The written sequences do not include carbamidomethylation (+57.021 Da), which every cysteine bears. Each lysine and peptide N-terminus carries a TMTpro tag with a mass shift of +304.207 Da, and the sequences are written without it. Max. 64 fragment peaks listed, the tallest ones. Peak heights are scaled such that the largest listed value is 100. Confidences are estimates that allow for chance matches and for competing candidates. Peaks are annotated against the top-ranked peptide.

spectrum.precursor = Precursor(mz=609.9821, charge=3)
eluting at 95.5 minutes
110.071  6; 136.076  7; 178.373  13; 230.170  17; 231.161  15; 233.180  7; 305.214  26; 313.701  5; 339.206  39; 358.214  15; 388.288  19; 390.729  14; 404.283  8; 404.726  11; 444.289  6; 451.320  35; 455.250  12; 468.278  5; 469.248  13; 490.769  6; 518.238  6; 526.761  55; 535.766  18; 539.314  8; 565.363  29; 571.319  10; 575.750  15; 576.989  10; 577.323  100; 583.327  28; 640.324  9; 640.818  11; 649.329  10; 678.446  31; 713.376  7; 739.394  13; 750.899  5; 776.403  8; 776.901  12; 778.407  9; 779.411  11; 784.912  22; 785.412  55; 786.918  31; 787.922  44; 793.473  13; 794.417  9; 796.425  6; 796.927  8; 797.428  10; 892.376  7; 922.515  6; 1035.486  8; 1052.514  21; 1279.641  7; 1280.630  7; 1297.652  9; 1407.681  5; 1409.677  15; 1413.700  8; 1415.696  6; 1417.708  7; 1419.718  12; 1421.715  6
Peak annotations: 451.320 = y1 +K, 565.363 = y2 +N, 678.446 = y3 +L, 793.473 = y4 +D, 922.515 = y5 +E, 231.161 = b1++ +R, 518.238 = b5++, 575.750 = b6++ +D, 339.206 = b3-H3PO4++, 404.726 = b4-H3PO4++, 469.248 = b5-H3PO4++, 1052.514 = b6-H3PO4, 526.761 = b6-H3PO4++, 1279.641 = b8-H3PO4, 640.324 = b8-H3PO4++, 577.323 = prec-H3PO4+++, 305.214 = tag ion
Peptide: RFS[Phospho]MEDLNK
Estimated probability: 99%
Theoretical neutral mass: 1826.9247 Da | Precursor mass error: -0.1 ppm | Intensity explained: 43% | Cleavages seen: 6 of 8 | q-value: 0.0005 | Source protein: Cyclin-dependent kinase 18 (Cdk18, Q04899) | Residues: 64-72 | Protein's organism: Mus musculus | Neutral mass: 1826.924 Da | Stretches of unproven order: F2-M4

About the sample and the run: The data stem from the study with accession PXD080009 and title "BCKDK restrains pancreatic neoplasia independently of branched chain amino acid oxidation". The sample is from Mus musculus. Experimental condition: material: pancreas tissue; extract: phosphopeptide enrichment (Fe-NTA). Digest: trypsin. The fragmentation method was HCD, and the measurements were made on Orbitrap Fusion Lumos.